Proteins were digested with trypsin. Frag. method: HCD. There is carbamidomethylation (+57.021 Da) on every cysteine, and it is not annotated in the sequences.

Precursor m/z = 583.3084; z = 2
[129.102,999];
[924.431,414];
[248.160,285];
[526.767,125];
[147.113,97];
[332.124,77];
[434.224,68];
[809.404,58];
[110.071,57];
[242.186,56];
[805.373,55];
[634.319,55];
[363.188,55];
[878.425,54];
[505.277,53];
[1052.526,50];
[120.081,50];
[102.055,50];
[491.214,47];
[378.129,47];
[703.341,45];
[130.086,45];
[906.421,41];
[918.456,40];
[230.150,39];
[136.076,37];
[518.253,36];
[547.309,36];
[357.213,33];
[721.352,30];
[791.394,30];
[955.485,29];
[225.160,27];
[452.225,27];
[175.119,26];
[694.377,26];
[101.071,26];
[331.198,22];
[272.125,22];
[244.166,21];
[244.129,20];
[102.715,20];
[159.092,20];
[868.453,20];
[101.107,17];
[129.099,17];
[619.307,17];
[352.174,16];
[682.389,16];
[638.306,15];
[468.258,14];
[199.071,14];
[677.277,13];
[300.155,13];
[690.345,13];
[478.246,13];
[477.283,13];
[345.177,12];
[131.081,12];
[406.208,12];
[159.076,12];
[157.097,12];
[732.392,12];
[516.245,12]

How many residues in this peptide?
Residue count: 10.

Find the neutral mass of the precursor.
A neutral mass of 1164.602 Da follows from (m/z − 1.00728) × 2.

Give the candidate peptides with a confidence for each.
LKDS(fo)FLADTK (0.90)

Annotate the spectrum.
| m/z | ion |
|---|---|
| 101.107 | immonium K |
| 120.081 | immonium F |
| 129.102 | y1-18 |
| 130.086 | y1-17 |
| 147.113 | y1 |
| 225.160 | b2-17 |
| 230.150 | y2-18 |
| 242.186 | b2 |
| 244.129 | internal-KD |
| 248.160 | y2 |
| 300.155 | internal-LAD |
| 345.177 | y3-18 |
| 357.213 | b3 |
| 363.188 | y3 |
| 378.129 | internal-DS(fo)F |
| 434.224 | y4 |
| 491.214 | internal-DS(fo)FL |
| 518.253 | y9-17^2 |
| 526.767 | y9^2 |
| 547.309 | y5 |
| 619.307 | b5 |
| 694.377 | y6 |
| 732.392 | b6 |
| 791.394 | y7-18 |
| 809.404 | y7 |
| 906.421 | y8-18 |
| 918.456 | b8 |
| 924.431 | y8 |
| 1052.526 | y9 |

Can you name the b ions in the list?
b2, b3, b5, b6 and b8.

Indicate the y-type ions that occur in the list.
y1, y2, y3, y4, y5, y6, y7, y8 and y9.